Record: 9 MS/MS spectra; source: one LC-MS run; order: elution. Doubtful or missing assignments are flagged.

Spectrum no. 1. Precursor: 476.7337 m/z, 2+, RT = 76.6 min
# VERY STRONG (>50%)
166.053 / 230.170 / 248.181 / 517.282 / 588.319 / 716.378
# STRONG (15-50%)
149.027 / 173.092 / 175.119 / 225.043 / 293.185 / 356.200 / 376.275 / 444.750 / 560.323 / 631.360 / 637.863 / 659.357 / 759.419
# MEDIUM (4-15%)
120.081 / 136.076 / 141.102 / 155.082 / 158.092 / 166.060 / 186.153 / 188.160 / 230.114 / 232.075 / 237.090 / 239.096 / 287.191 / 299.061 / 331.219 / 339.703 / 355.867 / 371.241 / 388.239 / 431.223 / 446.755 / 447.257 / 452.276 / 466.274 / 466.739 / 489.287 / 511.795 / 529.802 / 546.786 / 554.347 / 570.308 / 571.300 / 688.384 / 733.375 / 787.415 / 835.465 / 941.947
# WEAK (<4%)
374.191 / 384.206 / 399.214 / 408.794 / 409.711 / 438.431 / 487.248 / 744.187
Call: [TMT6plex]-GTEAAGAM[Oxidation]
Conf.: almost certain
PTMs: a TMT 6/10/11-plex tag on the N-terminus and oxidation on M8
Order not shown by the fragments: none
Interpreted peaks: y1 = 166.053, y2 = 237.090, b1 = 287.191, b2 = 388.239, b3 = 517.282, b4 = 588.319, b5 = 659.357, b6 = 716.378, b7 = 787.415, y2-CH4SO = 173.092, y3-CH4SO = 230.114, b4-H2O = 570.308, a3 = 489.287, a4 = 560.323, a5 = 631.360, a6 = 688.384, a7 = 759.419, tag ion = 230.170

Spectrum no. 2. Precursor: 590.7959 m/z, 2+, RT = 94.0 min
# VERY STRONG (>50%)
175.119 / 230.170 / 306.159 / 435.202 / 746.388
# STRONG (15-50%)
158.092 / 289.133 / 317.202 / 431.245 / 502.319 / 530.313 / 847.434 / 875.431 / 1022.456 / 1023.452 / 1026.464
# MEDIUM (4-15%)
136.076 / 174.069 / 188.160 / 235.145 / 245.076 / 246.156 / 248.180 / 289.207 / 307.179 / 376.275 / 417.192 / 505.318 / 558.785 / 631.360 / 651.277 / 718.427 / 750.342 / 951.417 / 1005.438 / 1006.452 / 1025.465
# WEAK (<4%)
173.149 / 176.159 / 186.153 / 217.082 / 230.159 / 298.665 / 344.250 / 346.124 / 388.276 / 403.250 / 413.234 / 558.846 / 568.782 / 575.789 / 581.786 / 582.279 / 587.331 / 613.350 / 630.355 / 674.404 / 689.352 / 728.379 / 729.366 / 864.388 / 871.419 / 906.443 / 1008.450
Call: [TMT6plex]-SNVTDEMR
Conf.: almost certain
PTMs: a TMT 6/10/11-plex tag on the N-terminus
Order not shown by the fragments: none
Interpreted peaks: y1 = 175.119, y2 = 306.159, y3 = 435.202, y5 = 651.277, y6 = 750.342, y7 = 864.388, b1 = 317.202, b2 = 431.245, b3 = 530.313, b4 = 631.360, b5 = 746.388, b6 = 875.431, y1-NH3 = 158.092, y2-NH3 = 289.133, y3-H2O = 417.192, b2-H2O = 413.234, b4-H2O = 613.350, b5-H2O = 728.379, b5-NH3 = 729.366, a1 = 289.207, a2 = 403.250, a3 = 502.319, a6 = 847.434, prec-H2O²⁺ = 581.786, prec-NH3²⁺ = 582.279, internal TD = 217.082, internal DE = 245.076, internal TDE = 346.124, tag ion = 230.170

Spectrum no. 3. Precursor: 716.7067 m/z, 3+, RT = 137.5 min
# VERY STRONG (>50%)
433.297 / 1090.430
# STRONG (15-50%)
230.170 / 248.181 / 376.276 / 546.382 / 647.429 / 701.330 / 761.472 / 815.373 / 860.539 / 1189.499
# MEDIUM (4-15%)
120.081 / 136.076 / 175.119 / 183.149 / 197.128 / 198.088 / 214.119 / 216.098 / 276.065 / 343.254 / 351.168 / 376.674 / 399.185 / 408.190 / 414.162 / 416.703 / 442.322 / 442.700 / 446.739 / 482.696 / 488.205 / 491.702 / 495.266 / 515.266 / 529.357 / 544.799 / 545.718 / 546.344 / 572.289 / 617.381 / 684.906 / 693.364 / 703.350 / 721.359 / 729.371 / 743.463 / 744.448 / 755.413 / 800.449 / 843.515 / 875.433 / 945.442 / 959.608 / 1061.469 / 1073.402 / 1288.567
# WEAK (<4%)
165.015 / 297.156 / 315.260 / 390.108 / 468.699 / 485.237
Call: [TMT6plex]-Q[Ammonia-loss]SSGENC[Carbamidomethyl]DVVVNTLGK[TMT6plex]
Conf.: more likely than not
Interpreted peaks: y1 = 376.276, y2 = 433.297, y3 = 546.382, y4 = 647.429, y5 = 761.472, y6 = 860.539, y7 = 959.608, b3 = 515.266, b4 = 572.289, b5 = 701.330, b6 = 815.373, b8 = 1090.430, b9 = 1189.499, b10 = 1288.567, y3-NH3 = 529.357, y5-H2O = 743.463, y5-NH3 = 744.448, y6-NH3 = 843.515, b8-NH3 = 1073.402, internal NT-H2O = 198.088, internal VN = 214.119, internal NT = 216.098, internal C[Carbamidomethyl]D = 276.065, internal NC[Carbamidomethyl]D = 390.108, tag ion = 230.170

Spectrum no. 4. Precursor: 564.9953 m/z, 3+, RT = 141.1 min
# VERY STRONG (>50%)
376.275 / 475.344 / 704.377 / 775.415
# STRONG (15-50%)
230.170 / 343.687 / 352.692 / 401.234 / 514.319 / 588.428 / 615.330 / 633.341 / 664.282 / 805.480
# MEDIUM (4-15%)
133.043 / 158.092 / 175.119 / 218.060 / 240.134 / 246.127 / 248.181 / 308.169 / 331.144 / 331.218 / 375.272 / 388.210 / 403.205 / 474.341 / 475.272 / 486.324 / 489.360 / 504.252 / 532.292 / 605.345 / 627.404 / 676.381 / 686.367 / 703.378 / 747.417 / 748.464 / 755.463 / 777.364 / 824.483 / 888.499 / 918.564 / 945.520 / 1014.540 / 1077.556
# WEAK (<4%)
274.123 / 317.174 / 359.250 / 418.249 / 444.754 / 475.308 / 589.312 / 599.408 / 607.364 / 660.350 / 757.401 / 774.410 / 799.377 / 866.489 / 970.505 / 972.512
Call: [TMT6plex]-TSGGTAALGC[Carbamidomethyl]LVK[TMT6plex]
Conf.: almost certain
PTMs: a TMT 6/10/11-plex tag on the N-terminus, carbamidomethylation on C10 and a TMT 6/10/11-plex tag on K13
Order not shown by the fragments: none
Interpreted peaks: y1 = 376.275, y2 = 475.344, y3 = 588.428, y4 = 748.464, y5 = 805.480, y6 = 918.564, b1 = 331.218, b2 = 418.249, b3 = 475.272, b4 = 532.292, b5 = 633.341, b6 = 704.377, b7 = 775.415, b8 = 888.499, b9 = 945.520, y1-NH3 = 359.250, b5-H2O = 615.330, b6-H2O = 686.367, b7-H2O = 757.401, a5 = 605.345, a6 = 676.381, a7 = 747.417, internal GC[Carbamidomethyl] = 218.060, internal C[Carbamidomethyl]L-CO = 246.127, internal C[Carbamidomethyl]L = 274.123, internal LGC[Carbamidomethyl] = 331.144, imm. C(cam) = 133.043, tag ion = 230.170

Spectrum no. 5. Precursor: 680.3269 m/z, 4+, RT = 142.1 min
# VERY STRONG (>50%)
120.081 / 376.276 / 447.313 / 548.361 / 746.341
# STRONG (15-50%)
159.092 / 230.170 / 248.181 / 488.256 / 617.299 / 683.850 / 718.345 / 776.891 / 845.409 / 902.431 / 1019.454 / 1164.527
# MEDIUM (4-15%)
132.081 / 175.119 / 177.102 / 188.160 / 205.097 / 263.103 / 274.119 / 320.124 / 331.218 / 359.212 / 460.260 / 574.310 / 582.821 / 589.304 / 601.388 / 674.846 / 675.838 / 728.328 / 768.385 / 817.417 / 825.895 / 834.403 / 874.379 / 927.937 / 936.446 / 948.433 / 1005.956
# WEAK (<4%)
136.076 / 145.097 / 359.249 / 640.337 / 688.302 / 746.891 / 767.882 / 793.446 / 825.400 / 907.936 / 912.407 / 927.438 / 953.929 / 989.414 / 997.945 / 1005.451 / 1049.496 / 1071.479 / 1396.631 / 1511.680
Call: [TMT6plex]-EEEEVGFDWSDRNTNMTAK[TMT6plex] at M+2
Conf.: almost certain
PTMs: a TMT 6/10/11-plex tag on the N-terminus and a TMT 6/10/11-plex tag on K19
Order not shown by the fragments: R12-T14
Interpreted peaks: y1 = 376.276, y2 = 447.313, y3 = 548.361, y5 = 793.446, y8²⁺ = 582.821, y9²⁺ = 640.337, y10²⁺ = 683.850, y11²⁺ = 776.891, y12²⁺ = 834.403, y13²⁺ = 907.936, y14²⁺ = 936.446, b1 = 359.212, b2 = 488.256, b3 = 617.299, b4 = 746.341, b5 = 845.409, b6 = 902.431, b7 = 1049.496, b8 = 1164.527, b15²⁺ = 1019.454, y1-NH3 = 359.249, y8-NH3²⁺ = 574.310, y10-H2O²⁺ = 674.846, y11-H2O²⁺ = 767.882, y12-H2O²⁺ = 825.400, y12-NH3²⁺ = 825.895, y14-H2O²⁺ = 927.438, y14-NH3²⁺ = 927.937, b4-H2O = 728.328, a1 = 331.218, a2 = 460.260, a3 = 589.304, a4 = 718.345, a5 = 817.417, internal GF-CO = 177.102, internal GF = 205.097, internal FD = 263.103, internal WS = 274.119, internal GFD = 320.124, imm. F = 120.081, imm. W = 159.092, tag ion = 230.170, y11-H2O²⁺ iso1 = 768.385

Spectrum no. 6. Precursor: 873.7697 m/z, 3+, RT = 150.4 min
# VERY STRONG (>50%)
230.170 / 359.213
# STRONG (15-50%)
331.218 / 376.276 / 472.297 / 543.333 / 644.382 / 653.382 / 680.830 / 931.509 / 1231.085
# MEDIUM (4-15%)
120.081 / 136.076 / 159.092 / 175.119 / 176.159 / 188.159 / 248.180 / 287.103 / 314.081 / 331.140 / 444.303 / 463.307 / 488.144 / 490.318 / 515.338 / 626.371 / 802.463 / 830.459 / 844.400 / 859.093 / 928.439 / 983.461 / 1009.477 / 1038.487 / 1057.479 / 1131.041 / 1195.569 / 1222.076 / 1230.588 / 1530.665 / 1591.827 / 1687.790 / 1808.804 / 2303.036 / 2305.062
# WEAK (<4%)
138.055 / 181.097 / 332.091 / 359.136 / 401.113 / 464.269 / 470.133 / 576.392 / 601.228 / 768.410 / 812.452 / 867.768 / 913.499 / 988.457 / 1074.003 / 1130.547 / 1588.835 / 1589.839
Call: [TMT6plex]-ELATWTPTEFREC[Carbamidomethyl]DYNK[TMT6plex] at M+1
Conf.: almost certain
PTMs: a TMT 6/10/11-plex tag on the N-terminus, carbamidomethylation on C13 and a TMT 6/10/11-plex tag on K17
Order not shown by the fragments: P7-E9, F10-R11
Interpreted peaks: y1 = 376.276, y2 = 490.318, y3 = 653.382, y4 = 768.410, y5 = 928.439, y6 = 1057.479, y8²⁺ = 680.830, y11 = 1687.790, y11²⁺ = 844.400, y14²⁺ = 1038.487, y15²⁺ = 1074.003, y16²⁺ = 1130.547, b1 = 359.213, b2 = 472.297, b3 = 543.333, b4 = 644.382, b5 = 830.459, b6 = 931.509, b14²⁺ = 983.461, y7-H2O = 1195.569, b4-H2O = 626.371, b5-H2O = 812.452, b6-H2O = 913.499, a1 = 331.218, a2 = 444.303, a3 = 515.338, a5 = 802.463, prec-NH3³⁺ = 867.768, imm. F = 120.081, imm. Y = 136.076, imm. W = 159.092, tag ion = 230.170, y16²⁺ iso1 = 1131.041

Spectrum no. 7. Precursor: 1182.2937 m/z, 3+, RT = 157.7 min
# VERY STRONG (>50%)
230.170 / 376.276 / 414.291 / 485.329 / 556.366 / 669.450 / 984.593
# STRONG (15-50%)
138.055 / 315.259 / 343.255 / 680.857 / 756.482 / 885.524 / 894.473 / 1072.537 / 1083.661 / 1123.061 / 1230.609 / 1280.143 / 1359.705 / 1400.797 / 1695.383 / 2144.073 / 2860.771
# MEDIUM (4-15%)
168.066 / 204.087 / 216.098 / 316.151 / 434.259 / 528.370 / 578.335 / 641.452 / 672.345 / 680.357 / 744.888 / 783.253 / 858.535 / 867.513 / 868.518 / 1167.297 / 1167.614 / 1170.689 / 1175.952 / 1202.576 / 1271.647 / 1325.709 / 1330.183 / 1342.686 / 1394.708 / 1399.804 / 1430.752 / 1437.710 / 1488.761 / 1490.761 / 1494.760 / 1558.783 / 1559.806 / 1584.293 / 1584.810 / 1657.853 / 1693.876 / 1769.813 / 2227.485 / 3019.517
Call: [TMT6plex]-LAAAISEVVSQTPASTTQAGAPPRDTSQSDK[TMT6plex] at M+2
Conf.: almost certain
PTMs: a TMT 6/10/11-plex tag on the N-terminus and a TMT 6/10/11-plex tag on K31
Order not shown by the fragments: P13-G20, P22-D25, T26-Q28, S29-D30
Interpreted peaks: y1 = 376.276, y3 = 578.335, y6 = 894.473, y10 = 1359.705, y10²⁺ = 680.357, y11 = 1430.752, y19 = 2144.073, y19²⁺ = 1072.537, y20²⁺ = 1123.061, y22²⁺ = 1230.609, y23²⁺ = 1280.143, y26²⁺ = 1437.710, b1 = 343.255, b2 = 414.291, b3 = 485.329, b4 = 556.366, b5 = 669.450, b6 = 756.482, b7 = 885.524, b8 = 984.593, b9 = 1083.661, b10 = 1170.689, b12 = 1399.804, b30²⁺ = 1584.293, y10-NH3 = 1342.686, b7-H2O = 867.513, a1 = 315.259, a4 = 528.370, a5 = 641.452, prec-NH3³⁺ = 1175.952, internal SQ = 216.098, internal SEV = 316.151, tag ion = 230.170, y10²⁺ iso1 = 680.857, b7-H2O iso1 = 868.518, b12 iso1 = 1400.797

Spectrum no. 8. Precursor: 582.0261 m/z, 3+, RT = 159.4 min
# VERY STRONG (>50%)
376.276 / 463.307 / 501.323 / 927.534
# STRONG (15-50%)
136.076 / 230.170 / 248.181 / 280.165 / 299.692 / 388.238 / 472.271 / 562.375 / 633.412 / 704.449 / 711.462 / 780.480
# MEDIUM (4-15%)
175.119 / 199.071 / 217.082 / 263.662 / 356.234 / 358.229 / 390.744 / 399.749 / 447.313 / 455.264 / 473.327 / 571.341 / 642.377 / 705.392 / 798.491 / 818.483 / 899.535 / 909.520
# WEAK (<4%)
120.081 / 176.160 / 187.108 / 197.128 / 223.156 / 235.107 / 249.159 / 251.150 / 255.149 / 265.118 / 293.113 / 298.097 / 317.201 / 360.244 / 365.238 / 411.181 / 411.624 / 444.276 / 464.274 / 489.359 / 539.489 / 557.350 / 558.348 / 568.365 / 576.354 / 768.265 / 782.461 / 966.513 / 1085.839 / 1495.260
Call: [TMT6plex]-SALPISEIAAVSK[TMT6plex]
Conf.: almost certain
PTMs: a TMT 6/10/11-plex tag on the N-terminus and a TMT 6/10/11-plex tag on K13
Order not shown by the fragments: P4-I5
Interpreted peaks: y1 = 376.276, y2 = 463.307, y3 = 562.375, y4 = 633.412, y5 = 704.449, b1 = 317.201, b2 = 388.238, b3 = 501.323, b5 = 711.462, b6 = 798.491, b7 = 927.534, b6-H2O = 780.480, b7-H2O = 909.520, a2 = 360.244, a3 = 473.327, a7 = 899.535, prec-NH3³⁺ = 576.354, internal VS = 187.108, internal SE-H2O = 199.071, internal SE = 217.082, tag ion = 230.170

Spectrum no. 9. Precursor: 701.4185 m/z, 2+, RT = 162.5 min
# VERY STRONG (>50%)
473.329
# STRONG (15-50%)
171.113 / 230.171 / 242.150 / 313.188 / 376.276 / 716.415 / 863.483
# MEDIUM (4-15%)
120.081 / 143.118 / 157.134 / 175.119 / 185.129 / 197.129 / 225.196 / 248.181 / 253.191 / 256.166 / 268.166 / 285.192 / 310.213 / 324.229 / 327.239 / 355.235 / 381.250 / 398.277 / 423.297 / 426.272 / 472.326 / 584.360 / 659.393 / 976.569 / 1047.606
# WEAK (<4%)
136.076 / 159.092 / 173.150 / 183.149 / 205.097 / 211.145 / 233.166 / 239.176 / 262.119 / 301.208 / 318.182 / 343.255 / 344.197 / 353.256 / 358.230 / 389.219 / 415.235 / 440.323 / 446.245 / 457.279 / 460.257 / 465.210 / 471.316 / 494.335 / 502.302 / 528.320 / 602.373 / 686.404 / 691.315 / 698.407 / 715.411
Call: GLALALFGGEPK[TMT6plex]
Conf.: almost certain
PTMs: a TMT 6/10/11-plex tag on K12
Order not shown by the fragments: G1-L2
Interpreted peaks: y1 = 376.276, y2 = 473.329, y3 = 602.373, y4 = 659.393, y5 = 716.415, y6 = 863.483, y7 = 976.569, y8 = 1047.606, b2 = 171.113, b3 = 242.150, b4 = 355.235, b5 = 426.272, y3-H2O = 584.360, y5-H2O = 698.407, a2 = 143.118, a4 = 327.239, a5 = 398.277, internal LA-CO = 157.134, internal LA = 185.129, internal FG = 205.097, internal ALA = 256.166, internal FGG = 262.119, internal LFG = 318.182, internal ALFG = 389.219, imm. F = 120.081, tag ion = 230.171

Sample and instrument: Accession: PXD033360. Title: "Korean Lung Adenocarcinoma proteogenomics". Organism(s): Homo sapiens. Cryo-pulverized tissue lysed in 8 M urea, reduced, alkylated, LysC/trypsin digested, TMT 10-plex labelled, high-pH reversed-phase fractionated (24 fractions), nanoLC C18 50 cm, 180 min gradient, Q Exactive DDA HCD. The digestion used trypsin. MS2 spectra: HCD, acquired on Q Exactive.